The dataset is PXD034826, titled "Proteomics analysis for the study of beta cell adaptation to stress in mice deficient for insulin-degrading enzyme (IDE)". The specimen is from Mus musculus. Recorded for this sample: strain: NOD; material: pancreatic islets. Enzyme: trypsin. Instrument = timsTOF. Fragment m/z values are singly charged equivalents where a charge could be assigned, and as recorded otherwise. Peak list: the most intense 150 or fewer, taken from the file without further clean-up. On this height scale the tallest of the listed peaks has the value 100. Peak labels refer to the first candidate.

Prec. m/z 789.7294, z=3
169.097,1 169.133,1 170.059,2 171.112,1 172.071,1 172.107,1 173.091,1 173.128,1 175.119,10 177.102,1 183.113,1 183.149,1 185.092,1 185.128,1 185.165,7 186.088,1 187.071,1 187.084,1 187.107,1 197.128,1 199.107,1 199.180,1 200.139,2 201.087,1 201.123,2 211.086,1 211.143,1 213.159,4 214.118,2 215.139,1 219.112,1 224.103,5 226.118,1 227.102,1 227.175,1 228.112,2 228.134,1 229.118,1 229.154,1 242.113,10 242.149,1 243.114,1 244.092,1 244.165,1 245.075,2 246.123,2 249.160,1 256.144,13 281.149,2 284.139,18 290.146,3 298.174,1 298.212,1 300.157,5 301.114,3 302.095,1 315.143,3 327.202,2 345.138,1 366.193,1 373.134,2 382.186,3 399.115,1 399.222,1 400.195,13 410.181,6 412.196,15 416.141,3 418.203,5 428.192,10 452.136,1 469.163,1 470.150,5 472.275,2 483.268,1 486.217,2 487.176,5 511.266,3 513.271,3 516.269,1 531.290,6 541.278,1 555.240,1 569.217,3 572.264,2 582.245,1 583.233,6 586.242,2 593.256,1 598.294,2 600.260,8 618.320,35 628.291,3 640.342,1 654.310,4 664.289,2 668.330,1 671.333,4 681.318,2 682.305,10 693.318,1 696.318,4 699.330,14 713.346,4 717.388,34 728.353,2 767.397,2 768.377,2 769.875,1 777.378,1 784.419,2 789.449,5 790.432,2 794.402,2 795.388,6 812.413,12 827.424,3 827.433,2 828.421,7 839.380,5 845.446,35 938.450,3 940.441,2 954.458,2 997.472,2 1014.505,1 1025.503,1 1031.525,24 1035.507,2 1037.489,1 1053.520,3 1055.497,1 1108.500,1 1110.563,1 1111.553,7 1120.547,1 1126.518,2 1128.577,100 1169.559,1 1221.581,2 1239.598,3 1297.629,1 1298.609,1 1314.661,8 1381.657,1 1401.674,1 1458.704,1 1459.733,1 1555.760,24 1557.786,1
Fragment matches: 169.097 is internal VS-H2O, 172.071 is internal NG, 173.128 is internal SL-CO, 175.119 is y1, 183.113 is internal SL-H2O, 183.149 is internal IP-CO, 185.128 is internal AI, 185.165 is a2, 187.071 is internal GE, 187.107 is internal VS, 200.139 is internal QV-CO, 201.123 is internal SL, 211.143 is internal IP, 213.159 is b2, 214.118 is internal VN, 224.103 is internal PGS-H2O, 228.134 is internal QV, 242.113 is internal PGS, 242.149 is internal LQ, 243.114 is internal PGS iso1, 244.092 is internal QD, 245.075 is internal ED, 256.144 is internal WP-CO, 284.139 is internal WP, 290.146 is y2, 300.157 is internal DAI, 301.114 is internal NGE, 302.095 is internal GED, 315.143 is internal WQ, 327.202 is b3, 373.134 is internal GEDA, 400.195 is y3-H2O, 412.196 is internal PWQ, 416.141 is internal NGED, 418.203 is y3, 428.192 is internal PGSW, 511.266 is internal PWQV, 513.271 is b5, 516.269 is y8++, 531.290 is y4, 598.294 is internal PWQVS, 618.320 is y5, 628.291 is b6, 671.333 is a7, 681.318 is b7-H2O, 682.305 is b7-NH3, 699.330 is b7, 717.388 is y6, 769.875 is y13-NH3++, 784.419 is a8, 794.402 is b8-H2O, 795.388 is b8-NH3, 812.413 is b8, 827.433 is y7-H2O, 828.421 is y7-NH3, 845.446 is y7, 1014.505 is y8-NH3, 1031.525 is y8, 1035.507 is b11-H2O, 1053.520 is b11, 1110.563 is y9-H2O, 1111.553 is y9-NH3, 1128.577 is y9, 1221.581 is b12-H2O, 1239.598 is b12, 1297.629 is y10-NH3, 1314.661 is y10, 1458.704 is y12, 1555.760 is y13
Peptide call: IVNGEDAIPGSWPWQVSLQDR
Certainty: 99%
Molecular formula: C106H159N29O33 | Calculated mass: 2366.1655 Da | Precursor mass error: +0.4 ppm | From protein: Chymotrypsinogen B (Ctrb1, Q9CR35) | Observed mass: 2366.166 Da | Order taken from the database: I1-V2, G4-E5, G10-S11